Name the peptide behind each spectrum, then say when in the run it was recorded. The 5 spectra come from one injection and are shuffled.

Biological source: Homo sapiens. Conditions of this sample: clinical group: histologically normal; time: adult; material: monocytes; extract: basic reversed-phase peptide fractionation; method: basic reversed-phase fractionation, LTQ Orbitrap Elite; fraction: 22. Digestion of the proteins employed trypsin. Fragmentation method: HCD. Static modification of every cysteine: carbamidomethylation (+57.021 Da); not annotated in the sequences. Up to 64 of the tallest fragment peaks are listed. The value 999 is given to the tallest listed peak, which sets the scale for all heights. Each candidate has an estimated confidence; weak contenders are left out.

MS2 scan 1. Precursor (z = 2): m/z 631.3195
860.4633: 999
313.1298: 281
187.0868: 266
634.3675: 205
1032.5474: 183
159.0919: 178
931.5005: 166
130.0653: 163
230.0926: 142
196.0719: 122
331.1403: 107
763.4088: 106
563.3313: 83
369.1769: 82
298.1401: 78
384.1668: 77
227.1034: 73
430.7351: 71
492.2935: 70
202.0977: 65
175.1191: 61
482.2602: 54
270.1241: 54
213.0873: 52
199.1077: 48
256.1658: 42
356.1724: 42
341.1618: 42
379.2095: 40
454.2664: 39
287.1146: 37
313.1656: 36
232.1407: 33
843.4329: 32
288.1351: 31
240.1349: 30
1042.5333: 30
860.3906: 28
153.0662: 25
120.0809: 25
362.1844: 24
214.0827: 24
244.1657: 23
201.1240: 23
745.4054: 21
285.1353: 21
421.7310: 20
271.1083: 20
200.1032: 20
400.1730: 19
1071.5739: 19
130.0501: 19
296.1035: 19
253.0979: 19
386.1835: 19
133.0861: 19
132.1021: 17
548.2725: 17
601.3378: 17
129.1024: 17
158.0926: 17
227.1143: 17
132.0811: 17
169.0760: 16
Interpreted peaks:
y8: 860.4633
b2-H2O: 313.1298
y6: 634.3675
y10: 1032.5474
imm. W: 159.0919
y9: 931.5005
b1: 230.0926
b2: 331.1403
y7: 763.4088
y5: 563.3313
int. APEA: 369.1769
int. APE: 298.1401
b3-H2O: 384.1668
int. PE: 227.1034
y8^2: 430.7351
y4: 492.2935
a1: 202.0977
y1: 175.1191
int. PEAAL: 482.2602
int. PE-CO: 199.1077
int. AAL: 256.1658
y3: 379.2095
y2: 232.1407
y8-NH3: 843.4329
imm. F: 120.0809
y3-NH3: 362.1844
y7-H2O: 745.4054
y8-H2O^2: 421.7310
y1-NH3: 158.0926
Proposed peptides:
1) (+43.01)-WTAPEAALFGR 0.99
RT (min): 71.0

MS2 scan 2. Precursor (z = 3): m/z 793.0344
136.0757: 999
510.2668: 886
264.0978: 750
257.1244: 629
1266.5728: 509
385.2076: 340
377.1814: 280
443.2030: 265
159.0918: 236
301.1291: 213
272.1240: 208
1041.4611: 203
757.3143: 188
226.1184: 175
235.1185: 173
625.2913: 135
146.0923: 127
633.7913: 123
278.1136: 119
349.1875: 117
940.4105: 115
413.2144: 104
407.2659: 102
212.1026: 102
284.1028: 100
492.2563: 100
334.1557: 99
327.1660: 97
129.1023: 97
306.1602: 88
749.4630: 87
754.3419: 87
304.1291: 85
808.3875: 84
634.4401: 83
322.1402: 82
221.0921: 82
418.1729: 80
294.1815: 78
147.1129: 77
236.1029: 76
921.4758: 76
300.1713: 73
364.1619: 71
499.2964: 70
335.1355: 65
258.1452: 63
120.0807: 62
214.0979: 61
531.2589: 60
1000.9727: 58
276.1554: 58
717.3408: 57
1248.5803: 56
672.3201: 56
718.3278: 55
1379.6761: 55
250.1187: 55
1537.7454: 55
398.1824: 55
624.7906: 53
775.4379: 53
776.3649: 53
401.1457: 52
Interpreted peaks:
imm. Y: 136.0757
y4: 510.2668
b2: 264.0978
y10: 1266.5728
b3: 377.1814
imm. W: 159.0918
int. WN: 301.1291
y8: 1041.4611
int. PQTWED: 757.3143
int. PQ: 226.1184
int. PH: 235.1185
y5: 625.2913
y10^2: 633.7913
int. NY: 278.1136
a3: 349.1875
y7: 940.4105
y3: 413.2144
y4-H2O: 492.2563
int. PQT: 327.1660
y1-H2O: 129.1023
y6: 754.3419
int. YGT-H2O: 304.1291
int. YGT: 322.1402
int. YG: 221.0921
y1: 147.1129
a2: 236.1029
int. IW: 300.1713
int. PHE: 364.1619
int. NYG: 335.1355
y2-H2O: 258.1452
y2: 276.1554
int. NY-CO: 250.1187
y10-H2O^2: 624.7906
Proposed peptides:
1) (+43.01)-GYIWNYGTLPQTWEDPHEK 0.99
RT (min): 66.8

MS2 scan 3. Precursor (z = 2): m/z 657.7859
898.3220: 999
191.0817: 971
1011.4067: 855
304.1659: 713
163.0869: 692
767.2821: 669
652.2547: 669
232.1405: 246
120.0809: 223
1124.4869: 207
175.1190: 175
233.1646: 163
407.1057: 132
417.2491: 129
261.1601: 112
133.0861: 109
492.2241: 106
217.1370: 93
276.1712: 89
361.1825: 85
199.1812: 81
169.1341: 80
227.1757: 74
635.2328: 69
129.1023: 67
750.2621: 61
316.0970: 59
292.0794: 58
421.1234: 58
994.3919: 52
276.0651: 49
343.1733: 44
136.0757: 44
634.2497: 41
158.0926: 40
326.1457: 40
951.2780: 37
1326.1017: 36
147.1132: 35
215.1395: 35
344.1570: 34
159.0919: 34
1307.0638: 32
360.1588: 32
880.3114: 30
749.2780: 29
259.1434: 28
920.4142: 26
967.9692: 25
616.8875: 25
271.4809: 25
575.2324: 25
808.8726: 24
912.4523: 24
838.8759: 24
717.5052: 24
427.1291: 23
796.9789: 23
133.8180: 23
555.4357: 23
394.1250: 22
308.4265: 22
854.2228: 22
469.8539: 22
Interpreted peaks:
y7: 898.3220
b1: 191.0817
y8: 1011.4067
b2: 304.1659
a1: 163.0869
y6: 767.2821
y5: 652.2547
y2: 232.1405
imm. F: 120.0809
y9: 1124.4869
y1: 175.1190
int. MDC: 407.1057
b3: 417.2491
y4: 492.2241
a2: 276.1712
y3: 361.1825
int. IL-CO: 199.1812
int. IL: 227.1757
y5-NH3: 635.2328
y6-NH3: 750.2621
int. CM: 292.0794
int. CME: 421.1234
int. DC: 276.0651
y3-H2O: 343.1733
y5-H2O: 634.2497
y1-NH3: 158.0926
y3-NH3: 344.1570
int. LMD: 360.1588
y7-H2O: 880.3114
y6-H2O: 749.2780
Proposed peptides:
1) (+43.01)-FILMDCMEGR 0.99
RT (min): 74.7

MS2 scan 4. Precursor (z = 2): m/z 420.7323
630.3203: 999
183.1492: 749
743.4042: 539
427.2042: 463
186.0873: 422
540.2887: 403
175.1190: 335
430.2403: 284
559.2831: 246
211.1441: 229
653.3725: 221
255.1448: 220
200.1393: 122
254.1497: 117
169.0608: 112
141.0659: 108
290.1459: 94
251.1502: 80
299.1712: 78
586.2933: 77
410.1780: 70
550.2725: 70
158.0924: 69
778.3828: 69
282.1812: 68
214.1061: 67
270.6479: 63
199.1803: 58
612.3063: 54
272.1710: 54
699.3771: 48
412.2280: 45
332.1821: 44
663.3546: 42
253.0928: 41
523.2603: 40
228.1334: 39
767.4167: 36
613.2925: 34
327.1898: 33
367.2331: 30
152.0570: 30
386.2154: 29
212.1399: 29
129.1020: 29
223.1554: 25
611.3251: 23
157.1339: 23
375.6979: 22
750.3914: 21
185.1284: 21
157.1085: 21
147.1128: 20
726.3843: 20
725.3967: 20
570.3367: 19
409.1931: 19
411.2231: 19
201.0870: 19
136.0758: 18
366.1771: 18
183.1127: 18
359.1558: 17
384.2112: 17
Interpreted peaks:
y6: 630.3203
a2: 183.1492
y7: 743.4042
y1: 175.1190
y4: 430.2403
y5: 559.2831
b2: 211.1441
y2-NH3: 255.1448
y1-NH3: 158.0924
b3: 282.1812
y6-H2O: 612.3063
y2: 272.1710
y4-H2O: 412.2280
y6-NH3: 613.2925
int. LA-CO: 157.1339
int. LA: 185.1284
y1-H2O: 157.1085
y7-NH3: 726.3843
y7-H2O: 725.3967
b4: 411.2231
int. AE: 201.0870
int. AEGT: 359.1558
Proposed peptides:
1) PLAEGTPR 0.99
RT (min): 21.4

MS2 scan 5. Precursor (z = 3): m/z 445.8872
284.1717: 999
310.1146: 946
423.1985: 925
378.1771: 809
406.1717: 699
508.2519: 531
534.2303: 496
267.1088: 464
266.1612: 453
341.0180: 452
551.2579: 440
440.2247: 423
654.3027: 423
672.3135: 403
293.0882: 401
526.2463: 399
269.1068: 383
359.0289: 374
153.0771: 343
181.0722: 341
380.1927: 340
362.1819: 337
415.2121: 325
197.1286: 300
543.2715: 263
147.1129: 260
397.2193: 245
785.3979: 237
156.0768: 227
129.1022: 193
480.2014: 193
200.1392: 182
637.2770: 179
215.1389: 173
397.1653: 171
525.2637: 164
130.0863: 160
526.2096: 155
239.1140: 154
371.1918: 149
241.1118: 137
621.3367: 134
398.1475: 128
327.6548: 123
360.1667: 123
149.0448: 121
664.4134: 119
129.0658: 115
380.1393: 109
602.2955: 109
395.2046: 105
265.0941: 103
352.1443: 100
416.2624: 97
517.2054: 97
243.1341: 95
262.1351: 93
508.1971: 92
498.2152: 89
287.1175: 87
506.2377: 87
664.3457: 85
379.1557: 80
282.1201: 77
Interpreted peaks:
y2: 284.1717
b2: 310.1146
b3: 423.1985
b4-NH3: 534.2303
y2-H2O: 266.1612
b4: 551.2579
y5-H2O: 654.3027
y5: 672.3135
y4-NH3: 526.2463
int. MH: 269.1068
a1: 153.0771
b1: 181.0722
y3: 415.2121
y4: 543.2715
y1: 147.1129
y6: 785.3979
y1-H2O: 129.1022
int. EL-CO: 215.1389
int. QMH: 397.1653
y4-H2O: 525.2637
y1-NH3: 130.0863
int. EQMH: 526.2096
int. ELQ: 371.1918
int. MH-CO: 241.1118
y5-H2O^2: 327.6548
a3: 395.2046
int. EL: 243.1341
b5: 664.3457
a2: 282.1201
Proposed peptides:
1) (+43.01)-HELQLEQMHK 0.99
RT (min): 34.6